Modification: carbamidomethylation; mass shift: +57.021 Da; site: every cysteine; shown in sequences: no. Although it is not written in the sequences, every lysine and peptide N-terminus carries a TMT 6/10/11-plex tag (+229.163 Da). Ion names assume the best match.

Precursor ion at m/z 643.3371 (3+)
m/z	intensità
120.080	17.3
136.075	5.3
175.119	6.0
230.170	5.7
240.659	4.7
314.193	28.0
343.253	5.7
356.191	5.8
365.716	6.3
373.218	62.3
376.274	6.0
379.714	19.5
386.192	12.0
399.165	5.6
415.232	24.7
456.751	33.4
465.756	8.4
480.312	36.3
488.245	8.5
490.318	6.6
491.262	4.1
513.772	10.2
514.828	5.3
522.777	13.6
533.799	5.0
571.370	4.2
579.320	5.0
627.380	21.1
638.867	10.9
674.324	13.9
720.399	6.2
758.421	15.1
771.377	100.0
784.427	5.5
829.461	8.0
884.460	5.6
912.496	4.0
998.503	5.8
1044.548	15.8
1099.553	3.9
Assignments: imm F = 120.080, y1 = 175.119, whole tag = 230.170, b2++ = 240.659, b3++ = 314.193, b1 = 343.253, y3-NH3 = 356.191, y3 = 373.218, b4++ = 379.714, y6++ = 386.192, internal PWD = 399.165, b5++ = 415.232, b6-H2O++ = 456.751, b6++ = 465.756, b2 = 480.312, y4 = 488.245, b7-H2O++ = 513.772, b7++ = 522.777, b8++ = 579.320, b3 = 627.380, y5 = 674.324, b4 = 758.421, y6 = 771.377, b5 = 829.461, y7 = 884.460, b6-H2O = 912.496, y8 = 998.503, b7 = 1044.548, y9 = 1099.553
Best candidate: LHFMATNIPWDPTR
P(correct): 0.99
Close rivals: none in contention
Modified residues: only the fixed ones; Matched intensity: 89%; Protein: Large ribosomal subunit protein mL38 (CTHT_0028920, G0S7V2); Residues: 311-324; Observed mass: 1926.989 Da

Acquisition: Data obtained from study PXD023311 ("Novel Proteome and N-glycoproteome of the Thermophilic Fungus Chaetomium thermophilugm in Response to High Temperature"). The sample analysed here came from Thermochaetoides thermophila. Sample conditions: strain: CGMCC 3.17990; material: mycelium; medium: CCM medium; time: 3 days growth; temperature: 30, 50 and 55 °C mixed in one TMT set; fraction: 11. Digest: trypsin. Spectra were acquired by HCD fragmentation; the instrument was Q Exactive Plus.